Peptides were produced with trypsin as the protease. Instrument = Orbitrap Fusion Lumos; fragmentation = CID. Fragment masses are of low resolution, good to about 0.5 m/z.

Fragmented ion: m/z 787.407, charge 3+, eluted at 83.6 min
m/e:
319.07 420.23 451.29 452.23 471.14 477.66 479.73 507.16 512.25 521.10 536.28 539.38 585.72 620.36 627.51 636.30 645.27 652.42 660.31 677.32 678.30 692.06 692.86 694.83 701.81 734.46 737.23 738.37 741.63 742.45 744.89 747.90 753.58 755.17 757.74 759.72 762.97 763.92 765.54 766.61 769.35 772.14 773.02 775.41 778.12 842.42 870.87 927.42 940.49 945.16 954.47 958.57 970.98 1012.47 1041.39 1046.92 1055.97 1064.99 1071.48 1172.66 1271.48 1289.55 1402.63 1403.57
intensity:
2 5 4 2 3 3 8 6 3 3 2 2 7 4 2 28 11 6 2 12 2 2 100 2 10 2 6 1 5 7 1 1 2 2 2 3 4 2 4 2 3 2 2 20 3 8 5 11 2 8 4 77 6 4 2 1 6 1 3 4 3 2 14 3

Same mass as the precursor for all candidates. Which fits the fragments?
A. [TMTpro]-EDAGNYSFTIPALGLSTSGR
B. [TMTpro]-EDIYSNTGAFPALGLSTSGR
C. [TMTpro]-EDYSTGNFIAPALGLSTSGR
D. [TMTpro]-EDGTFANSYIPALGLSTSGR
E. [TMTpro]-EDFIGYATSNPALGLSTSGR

The answer is [TMTpro]-EDAGNYSFTIPALGLSTSGR, option A. Matches among the b and y ions: 17 for A, 8 for B, 12 for C, 12 for D and 9 for E.

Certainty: 98%
Matched peaks: [(420.23, "y_4+"), (479.73, "y_10++"), (507.16, "y_5+"), (536.28, "y_11++"), (645.27, "b_9++"), (677.32, "y_7+ or b_4+"), (692.86, "b_10-H2O++"), (694.83, "y_14-H2O++"), (701.81, "b_10++"), (842.42, "y_16++ or b_13++"), (927.42, "b_15++"), (940.49, "y_10-H2O+"), (954.47, "b_6+"), (958.57, "y_10+"), (970.98, "b_16++"), (1012.47, "b_17-H2O++"), (1041.39, "b_7+"), (1055.97, "b_18-H2O++"), (1071.48, "y_11+"), (1172.66, "y_12+"), (1271.48, "b_9-H2O+"), (1289.55, "b_9+"), (1402.63, "b_10+"), (1403.57, "b_10+ isotope")]